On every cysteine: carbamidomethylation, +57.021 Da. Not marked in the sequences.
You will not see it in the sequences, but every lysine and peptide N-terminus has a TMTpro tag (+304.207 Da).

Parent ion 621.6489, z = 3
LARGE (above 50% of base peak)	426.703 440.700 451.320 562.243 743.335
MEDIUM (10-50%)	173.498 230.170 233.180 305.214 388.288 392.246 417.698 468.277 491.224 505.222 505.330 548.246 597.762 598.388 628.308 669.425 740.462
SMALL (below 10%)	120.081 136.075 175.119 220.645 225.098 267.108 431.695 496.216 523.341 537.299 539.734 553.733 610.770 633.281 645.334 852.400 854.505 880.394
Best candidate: YCDHENAAFK (confidence 0.99)
Mods: only the fixed ones; Mass error: -1.6 ppm; Explained intensity: 64%; Precursor neutral mass: 1861.925 Da; Residues whose order the peaks leave open: none
Matched peaks: 451.320 = y1 +K; 598.388 = y2 +F; 669.425 = y3 +A; 740.462 = y4 +A; 854.505 = y5 +N; 468.277 = b1 +Y; 628.308 = b2 +C; 743.335 = b3 +D; 880.394 = b4 +H; 440.700 = b4²⁺; 505.222 = b5²⁺ +E; 562.243 = b6²⁺ +N; 597.762 = b7²⁺ +A; 633.281 = b8²⁺ +A; 431.695 = b4-H2O²⁺; 496.216 = b5-H2O²⁺; 553.733 = b6-NH3²⁺; 852.400 = a4; 267.108 = int HE; 120.081 = F immonium; 136.075 = Y immonium; 305.214 = whole tag

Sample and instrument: Taxonomy: Rattus norvegicus. The sample: material: whole brain. Peptides were generated by digestion with trypsin. Fragmentation by HCD; spectra measured on Orbitrap Fusion.